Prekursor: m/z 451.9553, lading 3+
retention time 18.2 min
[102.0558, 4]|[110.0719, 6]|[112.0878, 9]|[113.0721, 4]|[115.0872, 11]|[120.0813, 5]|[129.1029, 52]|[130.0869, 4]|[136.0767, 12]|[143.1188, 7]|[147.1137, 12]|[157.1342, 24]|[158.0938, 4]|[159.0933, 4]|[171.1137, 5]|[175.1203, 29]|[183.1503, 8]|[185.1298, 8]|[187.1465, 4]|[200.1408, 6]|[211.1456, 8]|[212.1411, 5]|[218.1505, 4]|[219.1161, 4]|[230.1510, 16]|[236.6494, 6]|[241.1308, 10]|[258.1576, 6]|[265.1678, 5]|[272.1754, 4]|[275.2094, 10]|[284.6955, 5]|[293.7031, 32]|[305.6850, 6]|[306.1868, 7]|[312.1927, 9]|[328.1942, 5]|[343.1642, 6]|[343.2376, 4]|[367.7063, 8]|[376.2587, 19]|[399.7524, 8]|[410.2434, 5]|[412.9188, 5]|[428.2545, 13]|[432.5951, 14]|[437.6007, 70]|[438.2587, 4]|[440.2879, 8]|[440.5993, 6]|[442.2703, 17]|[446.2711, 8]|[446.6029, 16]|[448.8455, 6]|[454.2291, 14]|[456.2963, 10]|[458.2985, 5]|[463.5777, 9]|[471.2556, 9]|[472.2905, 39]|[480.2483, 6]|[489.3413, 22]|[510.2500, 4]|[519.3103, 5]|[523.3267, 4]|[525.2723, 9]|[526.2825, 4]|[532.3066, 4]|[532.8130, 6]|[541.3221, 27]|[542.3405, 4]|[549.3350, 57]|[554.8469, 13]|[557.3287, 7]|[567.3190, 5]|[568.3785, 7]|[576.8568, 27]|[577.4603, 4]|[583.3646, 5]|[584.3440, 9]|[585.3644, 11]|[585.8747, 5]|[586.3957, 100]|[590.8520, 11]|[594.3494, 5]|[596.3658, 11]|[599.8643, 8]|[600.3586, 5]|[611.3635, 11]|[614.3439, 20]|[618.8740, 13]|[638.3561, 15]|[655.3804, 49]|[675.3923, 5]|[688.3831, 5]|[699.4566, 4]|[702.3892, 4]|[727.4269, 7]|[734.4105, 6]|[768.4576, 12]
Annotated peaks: 586.3957 [y5]; 129.1029 [y1-H2O]; 655.3804 [b6]; 293.7031 [y5²⁺]; 576.8568 [y10-NH3²⁺]; 157.1342 [a2]; 489.3413 [y4]; 376.2587 [y3]; 638.3561 [b6-NH3]; 428.2545 [b4]; 768.4576 [b7]; 147.1137 [y1]; 585.3644 [y10²⁺]; 275.2094 [y2]; 312.1927 [int. PLT]; 471.2556 [int. KDLN]; 185.1298 [b2]; 440.2879 [int. PLTK]; 568.3785 [y5-H2O]; 343.1642 [int. DLN]; 328.1942 [b6²⁺]; 284.6955 [y5-H2O²⁺]; 410.2434 [b4-H2O]; 130.0869 [y1-NH3]; 343.2376 [int. LTK]; 523.3267 [b5-H2O]
Interpretation: ALKDLNLPLTKK
Chance of being right: 99%
Formula: C62H112N16O17 | Theoretical neutral mass: 1352.8391 Da | Precursor mass error: +3.6 ppm | Matched intensity: 39% | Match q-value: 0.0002 | Source protein: Beta-Ala-Xaa dipeptidase (DEACI_2857, A0A8S0WPU6) | Location: 128-139 | Precursor neutral mass: 1352.844 Da

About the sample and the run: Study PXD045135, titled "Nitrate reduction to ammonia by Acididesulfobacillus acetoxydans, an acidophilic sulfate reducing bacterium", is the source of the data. Organism of origin: Acididesulfobacillus acetoxydans. The protein sample was treated with trypsin for digestion. The spectra come from Orbitrap Exploris 480, and fragmentation was by HCD.